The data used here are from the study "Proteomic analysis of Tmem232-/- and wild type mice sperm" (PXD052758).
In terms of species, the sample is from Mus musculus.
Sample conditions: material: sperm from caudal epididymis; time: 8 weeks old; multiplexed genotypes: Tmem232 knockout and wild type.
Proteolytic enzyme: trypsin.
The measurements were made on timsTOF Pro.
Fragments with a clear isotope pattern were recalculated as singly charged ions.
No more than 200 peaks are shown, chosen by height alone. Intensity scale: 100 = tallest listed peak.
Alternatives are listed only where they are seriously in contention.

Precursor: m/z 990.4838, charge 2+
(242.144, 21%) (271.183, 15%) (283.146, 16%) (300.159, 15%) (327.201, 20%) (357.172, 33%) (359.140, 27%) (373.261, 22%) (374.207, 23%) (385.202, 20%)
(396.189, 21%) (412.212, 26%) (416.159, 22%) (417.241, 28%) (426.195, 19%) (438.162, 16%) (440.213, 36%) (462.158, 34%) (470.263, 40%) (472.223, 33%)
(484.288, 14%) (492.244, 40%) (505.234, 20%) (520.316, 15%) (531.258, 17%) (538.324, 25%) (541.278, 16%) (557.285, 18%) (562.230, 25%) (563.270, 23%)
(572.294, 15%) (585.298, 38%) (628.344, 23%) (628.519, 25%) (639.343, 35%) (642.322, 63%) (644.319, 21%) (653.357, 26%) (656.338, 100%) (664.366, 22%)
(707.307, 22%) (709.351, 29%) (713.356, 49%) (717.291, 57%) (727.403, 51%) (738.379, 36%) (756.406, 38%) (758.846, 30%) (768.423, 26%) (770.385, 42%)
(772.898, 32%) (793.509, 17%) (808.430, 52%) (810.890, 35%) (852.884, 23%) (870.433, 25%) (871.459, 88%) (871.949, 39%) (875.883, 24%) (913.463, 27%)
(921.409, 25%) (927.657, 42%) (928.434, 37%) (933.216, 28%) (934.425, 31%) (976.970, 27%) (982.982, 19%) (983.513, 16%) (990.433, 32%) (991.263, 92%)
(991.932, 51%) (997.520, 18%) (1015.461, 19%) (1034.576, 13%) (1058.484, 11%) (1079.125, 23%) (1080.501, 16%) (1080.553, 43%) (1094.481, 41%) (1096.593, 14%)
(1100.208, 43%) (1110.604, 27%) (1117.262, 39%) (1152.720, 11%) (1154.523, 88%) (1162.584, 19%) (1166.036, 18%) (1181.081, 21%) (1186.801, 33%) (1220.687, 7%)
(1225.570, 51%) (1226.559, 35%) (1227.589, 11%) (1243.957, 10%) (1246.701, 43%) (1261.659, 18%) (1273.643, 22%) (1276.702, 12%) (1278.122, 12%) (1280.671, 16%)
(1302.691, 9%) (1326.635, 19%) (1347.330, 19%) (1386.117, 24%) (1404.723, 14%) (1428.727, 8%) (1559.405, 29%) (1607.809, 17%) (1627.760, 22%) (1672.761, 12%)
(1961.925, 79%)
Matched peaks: b5 470.263 | b6 656.338 | b8-H2O 808.430 | b10 997.520 | y9-NH3 1080.501 | b11 1096.593 | y10 1154.523 | y11 1225.570 | b13-NH3 1428.727
Top hit: GIAIDWVAGNVYWTDSGR
Reliability: 90%
Calculated mass: 1978.9537 Da | Precursor error: -0.3 ppm | Explained intensity: 12% | Bonds covered: 6 of 17 | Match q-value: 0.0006 | Protein's organism: Mus musculus | Observed mass: 1978.953 Da | Stretches of unproven order: G1-D5, G9-N10, Y12-R18